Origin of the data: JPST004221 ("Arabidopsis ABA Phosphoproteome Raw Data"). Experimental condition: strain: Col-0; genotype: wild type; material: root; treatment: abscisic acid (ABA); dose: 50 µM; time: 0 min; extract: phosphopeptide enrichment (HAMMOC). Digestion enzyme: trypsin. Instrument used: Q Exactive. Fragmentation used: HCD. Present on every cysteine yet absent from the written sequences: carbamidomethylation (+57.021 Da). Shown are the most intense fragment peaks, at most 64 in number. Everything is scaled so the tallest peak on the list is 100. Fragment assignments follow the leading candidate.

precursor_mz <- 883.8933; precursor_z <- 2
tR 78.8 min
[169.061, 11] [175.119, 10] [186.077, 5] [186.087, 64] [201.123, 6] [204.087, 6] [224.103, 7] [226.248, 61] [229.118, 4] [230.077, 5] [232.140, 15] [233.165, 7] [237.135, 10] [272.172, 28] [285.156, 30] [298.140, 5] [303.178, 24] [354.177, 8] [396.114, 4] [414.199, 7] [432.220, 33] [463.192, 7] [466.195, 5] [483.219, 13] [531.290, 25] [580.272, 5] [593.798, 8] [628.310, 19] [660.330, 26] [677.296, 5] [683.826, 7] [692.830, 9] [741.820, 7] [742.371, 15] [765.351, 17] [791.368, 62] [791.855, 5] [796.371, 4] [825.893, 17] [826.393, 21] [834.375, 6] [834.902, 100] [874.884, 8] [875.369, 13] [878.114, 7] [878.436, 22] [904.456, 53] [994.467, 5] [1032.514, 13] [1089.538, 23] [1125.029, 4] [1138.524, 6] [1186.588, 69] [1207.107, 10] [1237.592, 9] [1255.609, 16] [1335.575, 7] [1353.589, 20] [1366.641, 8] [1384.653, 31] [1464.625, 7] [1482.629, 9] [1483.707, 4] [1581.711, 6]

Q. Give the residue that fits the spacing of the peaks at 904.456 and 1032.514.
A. The observed gap, 128.058, agrees with the residue mass of glutamine (Q), 128.059.

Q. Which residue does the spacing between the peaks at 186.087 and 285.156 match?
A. Measured gap 99.069 versus residue mass 99.068: a match to valine (V).

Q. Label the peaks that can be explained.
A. 175.12 is y1 +R, 232.14 is y2 +G, 303.18 is y3 +A, 432.22 is y4 +E, 531.29 is y5 +V, 660.33 is y6 +E, 791.37 is y7 +M, 904.46 is y8 +I, 1032.51 is y9 +Q, 1089.54 is y10 +G, 1186.59 is y11 +P, 593.80 is y11++, 1353.59 is y12 +S(+79.97), 677.30 is y12++, 1482.63 is y13 +E, 741.82 is y13++, 1581.71 is y14 +V, 186.09 is b2 +GQ, 285.16 is b3 +V, 414.20 is b4 +E, 1335.58 is b12, 1255.61 is y12-H3PO4, 628.31 is y12-H3PO4++, 1384.65 is y13-H3PO4, 692.83 is y13-H3PO4++, 742.37 is y14-H3PO4++, 169.06 is b2-NH3, 483.22 is b5-H3PO4, 580.27 is b6-H3PO4, 765.35 is b8-H3PO4, 878.44 is b9-H3PO4, 1138.52 is b11-H3PO4, 1237.59 is b12-H3PO4, 1366.64 is b13-H3PO4, 834.90 is precursor-H3PO4++, 874.88 is precursor-H2O++, 201.12 is int(VE-CO), 229.12 is int(VE), 396.11 is int(VES(+79.97))

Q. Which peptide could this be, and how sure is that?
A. GQVES(+79.97)PGQIMEVEAGR
Match confidence: firm
Other contenders: none found

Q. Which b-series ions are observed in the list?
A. b2, b3, b4 and b12.

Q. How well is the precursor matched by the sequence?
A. The calculated m/z comes out at 883.8926, for an error of +0.8 ppm.

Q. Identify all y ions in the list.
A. y1, y2, y3, y4, y5, y6, y7, y8, y9, y10, y11, y12, y13 and y14.